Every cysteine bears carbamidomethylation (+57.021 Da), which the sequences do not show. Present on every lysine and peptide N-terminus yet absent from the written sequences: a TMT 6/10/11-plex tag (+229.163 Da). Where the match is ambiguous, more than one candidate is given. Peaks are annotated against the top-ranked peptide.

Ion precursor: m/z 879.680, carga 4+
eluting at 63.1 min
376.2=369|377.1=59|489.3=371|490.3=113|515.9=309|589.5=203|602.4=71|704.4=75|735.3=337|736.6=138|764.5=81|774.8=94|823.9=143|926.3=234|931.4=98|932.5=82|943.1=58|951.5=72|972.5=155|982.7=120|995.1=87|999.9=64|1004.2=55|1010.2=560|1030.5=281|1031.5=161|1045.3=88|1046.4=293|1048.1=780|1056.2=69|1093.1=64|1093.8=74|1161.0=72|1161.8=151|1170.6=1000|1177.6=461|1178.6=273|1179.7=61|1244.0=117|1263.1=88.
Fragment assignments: 376.2 y1 +K | 489.3 y2 +L | 602.4 y3 +L | 951.5 y13++ | 995.1 y14++ +S | 1093.1 y16++ +PV | 1244.0 y19++ +FPG | 735.3 b4 | 931.4 b6 +PV | 1030.5 b7 +V | 515.9 b7++ | 1177.6 b8 +F | 589.5 b8++ | 764.5 b12++ | 1045.3 b17++ | 1161.0 y18-H2O++ | 377.1 y1 13C | 490.3 y2 13C | 1031.5 b7 13C | 1178.6 b8 13C
Match: DCMVPVVFPGPVSQEGCCQFTCELLK [probable]
Intensity explained: 46%
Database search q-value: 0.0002
From protein: MAD2L1-binding protein (MAD2L1BP, Q15013)
Position in protein: 53-78
Protein's organism: Homo sapiens
Precursor neutral mass: 3514.691 Da
Stretches of unproven order: D1-V4, P5-V6, P9-G10, P11-V12, Q14-C17, C18-E23

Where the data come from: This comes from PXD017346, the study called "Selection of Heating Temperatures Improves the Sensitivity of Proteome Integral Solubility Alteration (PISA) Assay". The sample was prepared from Homo sapiens. Recorded for this sample: material: cell line lysate. The digesting enzyme was trypsin. Spectra were acquired by CID fragmentation; the instrument was Orbitrap Fusion. Fragment m/z values are accurate only to about 0.5.